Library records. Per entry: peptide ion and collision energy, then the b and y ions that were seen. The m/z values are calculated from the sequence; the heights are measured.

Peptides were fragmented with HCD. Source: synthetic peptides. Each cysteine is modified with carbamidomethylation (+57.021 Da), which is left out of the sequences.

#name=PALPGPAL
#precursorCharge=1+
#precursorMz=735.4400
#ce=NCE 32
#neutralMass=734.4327
* Mz 169.097, intensity 13, annotation b2
* Mz 282.181, intensity 7, annotation b3
* Mz 300.192, intensity 25, annotation y3
* Mz 357.213, intensity 11, annotation y4
* Mz 379.234, intensity 3, annotation b4
* Mz 436.255, intensity 10, annotation b5
* Mz 454.266, intensity 100, annotation y5
* Mz 567.350, intensity 10, annotation y6
* Mz 604.345, intensity 3, annotation b7

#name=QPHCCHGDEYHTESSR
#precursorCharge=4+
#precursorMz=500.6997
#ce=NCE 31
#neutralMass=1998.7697
* Mz 175.119, intensity 7, annotation y1
* Mz 262.151, intensity 1, annotation y2
* Mz 290.140, intensity 10, annotation y5^2
* Mz 349.183, intensity 35, annotation y3
* Mz 358.670, intensity 21, annotation y6^2
* Mz 439.853, intensity 8, annotation y11^3
* Mz 478.226, intensity 44, annotation y4
* Mz 493.197, intensity 10, annotation y12^3
* Mz 504.723, intensity 3, annotation y8^2
* Mz 546.540, intensity 17, annotation y13^3
* Mz 562.236, intensity 8, annotation y9^2
* Mz 579.273, intensity 100, annotation y5
* Mz 590.747, intensity 44, annotation y10^2
* Mz 592.227, intensity 39, annotation y14^3
* Mz 624.578, intensity 3, annotation y15^3
* Mz 659.276, intensity 12, annotation y11^2
* Mz 716.332, intensity 12, annotation y6
* Mz 739.292, intensity 1, annotation y12^2
* Mz 879.396, intensity 3, annotation y7

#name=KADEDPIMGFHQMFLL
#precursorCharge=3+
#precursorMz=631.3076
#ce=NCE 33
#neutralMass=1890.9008
* Mz 132.102, intensity 86, annotation y1
* Mz 200.139, intensity 4, annotation b2
* Mz 245.186, intensity 30, annotation y2
* Mz 315.166, intensity 7, annotation b3
* Mz 328.648, intensity 4, annotation b6^2
* Mz 385.190, intensity 2, annotation b7^2
* Mz 444.209, intensity 4, annotation b4
* Mz 559.236, intensity 37, annotation b5
* Mz 621.285, intensity 22, annotation b11^2
* Mz 656.289, intensity 12, annotation b6
* Mz 685.314, intensity 100, annotation b12^2
* Mz 750.834, intensity 61, annotation b13^2
* Mz 769.373, intensity 14, annotation b7
* Mz 824.368, intensity 29, annotation b14^2
* Mz 880.910, intensity 5, annotation b15^2
* Mz 900.413, intensity 4, annotation b8
* Mz 957.435, intensity 2, annotation b9
* Mz 1104.503, intensity 6, annotation b10
* Mz 1123.543, intensity 1, annotation y9
* Mz 1241.562, intensity 5, annotation b11